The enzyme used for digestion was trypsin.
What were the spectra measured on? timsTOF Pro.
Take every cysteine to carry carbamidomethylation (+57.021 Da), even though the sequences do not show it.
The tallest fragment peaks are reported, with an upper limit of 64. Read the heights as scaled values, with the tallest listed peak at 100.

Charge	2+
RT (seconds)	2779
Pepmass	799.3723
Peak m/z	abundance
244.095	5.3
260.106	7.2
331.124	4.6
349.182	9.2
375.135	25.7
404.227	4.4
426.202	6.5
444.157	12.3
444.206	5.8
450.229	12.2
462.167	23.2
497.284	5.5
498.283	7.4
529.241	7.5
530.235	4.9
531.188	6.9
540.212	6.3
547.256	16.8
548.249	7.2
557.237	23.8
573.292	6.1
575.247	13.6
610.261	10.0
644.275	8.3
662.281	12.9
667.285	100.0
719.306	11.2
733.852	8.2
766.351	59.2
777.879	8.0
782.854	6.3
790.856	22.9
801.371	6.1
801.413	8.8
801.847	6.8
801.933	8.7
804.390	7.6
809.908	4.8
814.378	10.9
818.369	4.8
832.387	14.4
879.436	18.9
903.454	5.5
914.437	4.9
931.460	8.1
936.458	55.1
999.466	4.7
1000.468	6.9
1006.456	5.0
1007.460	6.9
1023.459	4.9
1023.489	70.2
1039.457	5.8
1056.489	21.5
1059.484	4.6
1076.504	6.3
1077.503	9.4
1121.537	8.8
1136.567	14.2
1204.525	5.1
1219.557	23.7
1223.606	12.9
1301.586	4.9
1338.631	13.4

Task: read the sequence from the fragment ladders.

The precursor ion (m/z 799.3723, charge 2+) has a neutral mass of 1596.730 Da.

Starting from water plus a proton (19.018), the y series reads from the C-terminus:
y? 349.182: +330.164 = an unread stretch
y? 450.229: +101.047 = T
y? 610.261: +160.032 = C(+57.02)
y? 667.285: +57.024 = G
y? 766.351: +99.066 = V
y? 879.436: +113.085 = L/I
y? 936.458: +57.022 = G
y? 1023.489: +87.031 = S
y? 1136.567: +113.078 = L/I
y? 1223.606: +87.039 = S
y? 1338.631: +115.025 = D
How far from the last y ion to MH+? 259.11 = a gap that could be C(+57.02) + V, or M + Q

Take a proton (1.007) as the start and read the b series from the N-terminus:
b2 260.106: +259.099 = a gap that could be C(+57.02) + V, or M + Q
b3 375.135: +115.029 = D
b4 462.167: +87.032 = S
b5 575.247: +113.080 = L/I
b6 662.281: +87.034 = S
b7 719.306: +57.025 = G
b8 832.387: +113.081 = L/I
b9 931.460: +99.073 = V

Together the steps give {259.099}DSLSGLVGCT{330.164}, with each open stretch written as its mass. Read L as L or I.

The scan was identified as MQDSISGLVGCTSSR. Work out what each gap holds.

259.099 = MQ (calculated 259.099)
330.164 = SSR (calculated 330.165)
Calculated mass 1596.724 Da; observed 1596.730 Da.

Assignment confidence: very strong, 99%
Fragment matches: {"244.095": "internal QD", "260.106": "b2", "331.124": "internal QDS", "349.182": "y3", "375.135": "b3", "444.157": "b4-H2O", "444.206": "internal QDSI", "450.229": "y4", "462.167": "b4", "547.256": "a5", "557.237": "b5-H2O", "575.247": "b5", "610.261": "y5", "644.275": "b6-H2O", "662.281": "b6", "667.285": "y6", "719.306": "b7", "733.852": "y14++", "766.351": "y7", "790.856": "precursor-NH3++", "804.390": "a8", "814.378": "b8-H2O", "832.387": "b8", "879.436": "y8", "914.437": "b9-NH3", "931.460": "b9", "936.458": "y9", "1006.456": "y10-NH3", "1023.489": "y10", "1136.567": "y11", "1223.606": "y12", "1338.631": "y13"}